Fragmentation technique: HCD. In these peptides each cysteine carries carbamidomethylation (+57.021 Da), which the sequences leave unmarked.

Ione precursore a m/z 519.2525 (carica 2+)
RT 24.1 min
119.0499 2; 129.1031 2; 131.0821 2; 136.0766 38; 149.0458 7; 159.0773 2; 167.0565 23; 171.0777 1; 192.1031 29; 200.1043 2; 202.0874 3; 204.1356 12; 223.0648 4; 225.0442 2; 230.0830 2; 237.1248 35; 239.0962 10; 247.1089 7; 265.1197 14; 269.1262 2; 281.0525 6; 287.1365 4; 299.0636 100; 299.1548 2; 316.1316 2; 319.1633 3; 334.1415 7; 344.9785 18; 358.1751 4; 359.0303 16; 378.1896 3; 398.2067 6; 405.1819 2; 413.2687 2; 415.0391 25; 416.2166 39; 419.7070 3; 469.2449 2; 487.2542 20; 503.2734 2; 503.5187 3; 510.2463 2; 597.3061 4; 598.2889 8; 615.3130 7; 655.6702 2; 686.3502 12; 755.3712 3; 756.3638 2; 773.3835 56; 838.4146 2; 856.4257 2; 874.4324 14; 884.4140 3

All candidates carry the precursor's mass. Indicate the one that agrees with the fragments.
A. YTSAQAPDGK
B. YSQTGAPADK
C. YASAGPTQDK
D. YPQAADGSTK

A - YTSAQAPDGK.

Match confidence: secure
What each peak is:
- y2, 204.1356
- y3, 319.1633
- y4, 416.2166
- y5, 487.2542
- y6, 615.3130
- y7, 686.3502
- y8, 773.3835
- y9, 874.4324
- b2, 265.1197
- y1-18, 129.1031
- y4-18, 398.2067
- y5-18, 469.2449
- y6-18, 597.3061
- y6-17, 598.2889
- y6-18^2, 299.1548
- y8-18, 755.3712
- y8-17, 756.3638
- y8-18^2, 378.1896
- y9-18, 856.4257
- b2-18, 247.1089
- b3-18, 334.1415
- b4-18, 405.1819
- a2, 237.1248
- prec-18^2, 510.2463
- SA-28 internal, 131.0821
- SA internal, 159.0773
- AQ internal, 200.1043
- SAQ-18 internal, 269.1262
- SAQ internal, 287.1365
- SAQA internal, 358.1751
- imm Y, 136.0766